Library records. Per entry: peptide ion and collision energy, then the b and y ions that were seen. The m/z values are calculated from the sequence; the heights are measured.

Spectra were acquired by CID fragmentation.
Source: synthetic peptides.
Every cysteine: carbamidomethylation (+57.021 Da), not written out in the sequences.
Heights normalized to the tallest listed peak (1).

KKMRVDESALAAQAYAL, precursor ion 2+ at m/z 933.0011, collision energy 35
366.202|0.01 y3
437.239|0.02 y4
523.277|0.01 b9^2
544.339|0.03 b4
565.298|0.05 y5
579.819|0.02 b10^2
615.337|0.04 b11^2
636.335|0.03 y6
643.407|0.02 b5
650.856|0.04 b12^2
707.372|0.02 y7
714.885|0.12 b13^2
739.386|0.02 y14^2
750.404|0.17 b14^2
758.434|0.12 b6
820.456|0.07 y8
831.935|0.51 b15^2
867.454|1.00 b16^2
887.477|0.10 b7
891.493|0.08 y9
974.509|0.02 b8
978.525|0.01 y10
1045.546|0.03 b9
1107.568|0.03 y11
1158.630|0.10 b10
1222.595|0.01 y12
1229.667|0.15 b11
1300.704|0.09 b12
1321.663|0.02 y13
1428.763|0.02 b13
1477.765|0.01 y14
1608.805|0.01 y15
1736.900|0.01 y16

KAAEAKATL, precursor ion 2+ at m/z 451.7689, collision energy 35
132.102|0.21 y1
200.139|0.01 b2
233.150|1.00 y2
236.132|0.01 b5^2
252.163|0.01 y5^2
271.176|0.01 b3
300.179|0.01 b6^2
304.187|0.15 y3
335.698|0.01 b7^2
352.203|0.01 y7^2
386.222|0.92 b8^2
400.219|0.02 b4
432.282|0.01 y4
471.256|0.01 b5
503.319|0.01 y5
599.351|0.28 b6
632.361|0.01 y6
670.388|0.82 b7
703.398|0.01 y7
771.436|0.82 b8
774.436|0.01 y8

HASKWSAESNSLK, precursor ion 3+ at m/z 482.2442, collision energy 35
147.113|0.21 y1
148.571|0.06 b3^2
174.118|0.03 y3^2
209.103|0.50 b2
231.140|0.09 y4^2
260.197|0.17 y2
296.135|0.22 b3
305.658|0.20 b5^2
339.177|0.07 y6^2
347.229|0.20 y3
349.174|0.29 b6^2
374.695|0.13 y7^2
384.693|0.37 b7^2
418.211|0.51 y8^2
424.230|0.66 b4
449.214|0.32 b8^2
461.272|1.00 y4
511.251|0.15 y9^2
548.304|0.51 y5
549.752|0.32 b10^2
575.299|0.27 y10^2
593.268|0.73 b11^2
610.310|0.24 b5
618.815|0.75 y11^2
649.810|0.86 b12^2
654.333|0.94 y12^2
677.346|0.63 y6
697.342|0.06 b6
748.384|0.55 y7
768.379|0.32 b7
835.416|0.65 y8
897.421|0.03 b8
1021.495|0.13 y9
1098.496|0.01 b10
1149.590|0.01 y10

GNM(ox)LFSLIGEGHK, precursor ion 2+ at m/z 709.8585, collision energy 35
284.172|0.03 y2
319.107|0.17 b3
341.193|0.27 y3
377.216|0.05 y7^2
432.191|0.09 b4
470.236|0.19 y4
494.267|0.06 y9^2
527.257|0.77 y5
550.809|0.17 y10^2
579.260|0.80 b5
624.326|0.70 y11^2
636.806|0.17 b12^2
640.341|0.52 y6
666.292|0.28 b6
753.425|0.26 y7
779.376|0.14 b7
840.457|1.00 y8
892.460|0.22 b8
949.481|0.02 b9
987.526|0.85 y9
1078.524|0.07 b10
1100.610|0.36 y10
1135.545|0.08 b11
1247.645|0.02 y11
1272.604|0.16 b12
1361.688|0.01 y12

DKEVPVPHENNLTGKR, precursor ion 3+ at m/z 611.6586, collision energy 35
175.119|0.02 y1
187.090|0.01 b3^2
231.145|0.01 y4^2
244.129|0.05 b2
285.150|0.01 b5^2
303.214|0.01 y2
360.235|0.01 y3
373.172|0.05 b3
401.730|0.01 y7^2
451.740|0.01 b8^2
461.283|0.03 y4
466.251|0.02 y8^2
472.240|0.17 b4
516.261|0.02 b9^2
534.781|0.11 y9^2
569.293|0.02 b5
573.283|0.39 b10^2
574.367|0.27 y5
583.307|0.52 y10^2
632.841|0.01 y11^2
668.361|0.04 b6
681.368|1.00 y12^2
686.846|0.01 b12^2
688.410|0.02 y6
730.902|0.42 y13^2
737.370|0.04 b13^2
765.414|0.01 b7
765.881|0.01 b14^2
795.423|0.60 y14^2
802.453|0.04 y7
829.928|0.04 b15^2
859.471|0.01 y15^2
902.473|0.01 b8
931.496|0.02 y8
1031.516|0.01 b9
1068.554|0.01 y9
1165.607|0.03 y10
1259.601|0.01 b11
1264.676|0.01 y11
1361.728|0.01 y12
1372.686|0.01 b12

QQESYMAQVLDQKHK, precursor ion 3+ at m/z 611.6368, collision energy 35
206.637|0.01 y3^2
257.124|0.01 b2
270.666|0.06 y4^2
284.172|0.14 y2
328.180|0.02 y5^2
384.722|0.04 y6^2
386.167|0.02 b3
412.267|0.01 y3
434.256|0.04 y7^2
498.285|0.11 y8^2
533.804|0.19 y9^2
540.325|0.12 y4
599.324|0.02 y10^2
636.262|0.01 b5
655.352|0.03 y5
680.856|0.31 y11^2
724.372|0.93 y12^2
767.303|0.03 b6
768.436|0.04 y6
775.369|0.01 b13^2
788.893|1.00 y13^2
838.340|0.02 b7
843.899|0.11 b14^2
852.922|0.02 y14^2
867.505|0.02 y7
966.399|0.01 b8
995.563|0.01 y8
1065.467|0.01 b9
1066.600|0.01 y9
1178.551|0.01 b10
1293.578|0.01 b11
1421.637|0.01 b12

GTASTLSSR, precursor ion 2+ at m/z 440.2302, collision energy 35
159.076|0.23 b2
175.119|0.64 y1
230.114|0.08 b3
262.151|0.43 y2
282.161|0.03 y5^2
317.146|0.35 b4
325.677|0.07 y6^2
349.183|1.00 y3
361.196|0.29 y7^2
411.719|0.28 y8^2
418.193|0.92 b5
462.267|0.91 y4
531.277|0.41 b6
563.315|0.73 y5
618.309|0.16 b7
650.347|0.86 y6
705.341|0.78 b8
721.384|0.77 y7

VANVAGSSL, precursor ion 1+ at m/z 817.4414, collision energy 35
285.156|0.21 b3
306.166|0.01 y3
363.187|0.01 y4
384.224|0.26 b4
434.225|0.34 y5
455.261|0.68 b5
512.283|0.29 b6
533.293|0.18 y6
599.315|0.55 b7
647.336|0.28 y7
686.347|1.00 b8
718.373|0.02 y8

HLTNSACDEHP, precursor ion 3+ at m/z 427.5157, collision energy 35
176.603|0.01 b3^2
249.103|0.01 y4^2
251.150|0.01 b2
253.130|0.03 y2
277.140|0.06 b5^2
312.659|0.57 b6^2
329.118|0.27 y5^2
352.198|0.01 b3
364.637|0.06 y6^2
382.172|0.05 y3
392.674|0.10 b7^2
408.153|0.02 y7^2
450.187|0.02 b8^2
465.175|0.01 y8^2
466.241|0.03 b4
497.199|0.19 y4
514.709|0.03 b9^2
515.698|0.01 y9^2
553.273|0.23 b5
572.240|0.01 y10^2
583.238|0.02 b10^2
624.310|0.10 b6
657.230|1.00 y5
728.267|0.03 y6
784.341|0.01 b7
899.368|0.01 b8

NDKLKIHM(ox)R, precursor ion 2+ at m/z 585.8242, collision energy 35
175.119|0.13 y1
230.077|0.06 b2
236.132|0.03 b4^2
300.179|0.03 b5^2
322.154|0.08 y2
350.700|0.01 y5^2
358.172|0.10 b3
407.242|0.05 y6^2
425.251|0.03 b7^2
459.213|0.27 y3
471.256|1.00 b4
471.289|1.00 y7^2
498.768|0.06 b8^2
528.803|0.29 y8^2
572.297|0.35 y4
599.351|0.07 b5
700.392|0.36 y5
712.435|0.14 b6
813.476|0.29 y6
849.494|0.07 b7
941.571|0.04 y7
996.530|0.17 b8
1056.598|0.03 y8

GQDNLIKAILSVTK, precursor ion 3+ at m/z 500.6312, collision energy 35
147.113|0.01 y1
174.118|0.01 y3^2
186.087|0.07 b2
248.160|0.02 y2
274.176|0.03 y5^2
301.114|0.01 b3
330.718|0.03 y6^2
347.229|0.04 y3
366.237|0.02 y7^2
385.214|0.02 b7^2
415.157|0.03 b4
420.732|0.08 b8^2
430.284|0.17 y8^2
434.261|0.28 y4
477.274|0.23 b9^2
486.826|0.12 y9^2
528.241|0.02 b5
533.816|0.04 b10^2
543.368|0.03 y10^2
547.345|0.68 y5
600.390|0.10 y11^2
641.325|0.06 b6
657.903|1.00 y12^2
660.429|0.08 y6
677.390|0.02 b13^2
731.466|0.09 y7
769.420|0.02 b7
840.457|0.09 b8
859.561|0.01 y8
953.541|0.03 b9
1066.625|0.01 b10
1153.658|0.01 b11